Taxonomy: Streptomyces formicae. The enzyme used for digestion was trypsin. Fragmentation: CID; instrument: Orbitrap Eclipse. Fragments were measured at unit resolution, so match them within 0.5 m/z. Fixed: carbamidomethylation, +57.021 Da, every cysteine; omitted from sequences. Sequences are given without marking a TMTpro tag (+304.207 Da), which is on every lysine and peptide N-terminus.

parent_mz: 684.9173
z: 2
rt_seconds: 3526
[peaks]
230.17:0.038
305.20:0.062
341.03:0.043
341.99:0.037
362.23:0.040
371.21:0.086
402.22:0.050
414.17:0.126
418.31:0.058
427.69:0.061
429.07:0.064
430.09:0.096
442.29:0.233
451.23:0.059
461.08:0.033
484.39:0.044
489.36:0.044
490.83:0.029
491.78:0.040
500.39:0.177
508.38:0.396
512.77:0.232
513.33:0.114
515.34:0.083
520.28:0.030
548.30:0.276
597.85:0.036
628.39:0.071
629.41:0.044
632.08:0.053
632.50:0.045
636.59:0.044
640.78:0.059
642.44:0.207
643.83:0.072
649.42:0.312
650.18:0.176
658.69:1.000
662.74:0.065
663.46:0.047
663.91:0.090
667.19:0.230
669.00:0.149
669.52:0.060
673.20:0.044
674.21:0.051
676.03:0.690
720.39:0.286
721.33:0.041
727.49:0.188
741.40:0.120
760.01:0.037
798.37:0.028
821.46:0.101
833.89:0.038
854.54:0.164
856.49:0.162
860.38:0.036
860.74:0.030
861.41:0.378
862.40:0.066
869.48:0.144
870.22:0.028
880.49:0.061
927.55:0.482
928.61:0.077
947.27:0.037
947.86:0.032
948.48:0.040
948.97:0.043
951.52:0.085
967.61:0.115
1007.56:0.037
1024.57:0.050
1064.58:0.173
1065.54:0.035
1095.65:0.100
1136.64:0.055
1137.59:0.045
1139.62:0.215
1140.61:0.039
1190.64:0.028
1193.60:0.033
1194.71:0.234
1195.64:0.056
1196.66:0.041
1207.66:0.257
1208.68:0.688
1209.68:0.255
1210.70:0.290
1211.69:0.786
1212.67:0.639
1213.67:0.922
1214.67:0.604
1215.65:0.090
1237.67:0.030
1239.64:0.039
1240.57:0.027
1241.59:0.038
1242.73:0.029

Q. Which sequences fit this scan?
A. HAEVILGAVR
Certainty: 0.99

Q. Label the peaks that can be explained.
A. y4 = 402.22, a1 = 414.17, b1 = 442.29, b7^2 = 512.77, b2 = 513.33, y5 = 515.34, b8^2 = 548.30, y6 = 628.39, b3 = 642.44, parent-H2O^2 = 676.03, y7 = 727.49, b4 = 741.40, b5 = 854.54, y8 = 856.49, y9 = 927.55, y9 13C = 928.61, b6 = 967.61, b7 = 1024.57, b8 = 1095.65, b9 = 1194.71, b9 13C = 1195.64

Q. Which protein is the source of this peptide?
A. Transcriptional regulator, TetR family (KY5_4078c, A0A291QC63), residues 127 to 136.

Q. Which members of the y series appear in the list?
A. y4, y5, y6, y7, y8 and y9.

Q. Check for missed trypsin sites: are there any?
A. No missed sites.